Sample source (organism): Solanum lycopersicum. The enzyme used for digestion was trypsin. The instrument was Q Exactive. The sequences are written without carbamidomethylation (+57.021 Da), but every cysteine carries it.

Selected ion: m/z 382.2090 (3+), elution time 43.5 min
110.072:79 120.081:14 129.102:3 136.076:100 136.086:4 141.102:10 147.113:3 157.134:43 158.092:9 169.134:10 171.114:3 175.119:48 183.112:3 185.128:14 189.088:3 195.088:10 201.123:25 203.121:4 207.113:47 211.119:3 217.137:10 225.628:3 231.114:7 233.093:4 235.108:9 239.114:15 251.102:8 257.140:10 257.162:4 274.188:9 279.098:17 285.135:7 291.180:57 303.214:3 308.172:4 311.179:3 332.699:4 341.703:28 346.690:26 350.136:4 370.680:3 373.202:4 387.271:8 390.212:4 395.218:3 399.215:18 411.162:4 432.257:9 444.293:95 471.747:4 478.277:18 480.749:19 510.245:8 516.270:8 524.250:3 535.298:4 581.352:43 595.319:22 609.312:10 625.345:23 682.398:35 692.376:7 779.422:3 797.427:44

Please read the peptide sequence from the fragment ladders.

A neutral mass of 1143.605 Da follows from the precursor at m/z 382.2090 with charge 3+.

The y series is read from the C-terminus and starts from water plus a proton (19.018):
y1 175.119: +156.101 = R
y2 274.188: +99.069 = V
y3 387.271: +113.083 = L/I
y4 444.293: +57.022 = G
y5 581.352: +137.059 = H
y6 682.398: +101.046 = T
y7 797.427: +115.029 = D
Gap between the last y ion and the whole peptide (MH+): 347.19 = unidentified residues

Together the steps give <347.19>DTHGLVR, with each open stretch written as its mass. Each L may be isoleucine.

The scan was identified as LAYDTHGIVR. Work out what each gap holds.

347.19 Da is LAY, whose residues add up to 347.185.
Calculated mass 1143.604 Da; observed 1143.605 Da.

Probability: 0.99
Matched peaks: 110.072 = immonium H; 136.076 = immonium Y; 157.134 = a2; 158.092 = y1-NH3; 171.114 = int GI; 175.119 = y1; 185.128 = b2; 195.088 = int HG; 207.113 = int AY-CO; 211.119 = int TH-CO; 235.108 = int AY; 239.114 = int TH; 251.102 = int YD-CO; 257.162 = y2-NH3; 274.188 = y2; 279.098 = int YD; 291.180 = y5^2; 308.172 = int HGI; 332.699 = y6-H2O^2; 341.703 = y6^2; 350.136 = int AYD; 387.271 = y3; 390.212 = y7-H2O^2; 399.215 = y7^2; 411.162 = int DTHG; 444.293 = y4; 471.747 = y8-H2O^2; 480.749 = y8^2; 516.270 = y9^2; 581.352 = y5; 682.398 = y6; 779.422 = y7-H2O; 797.427 = y7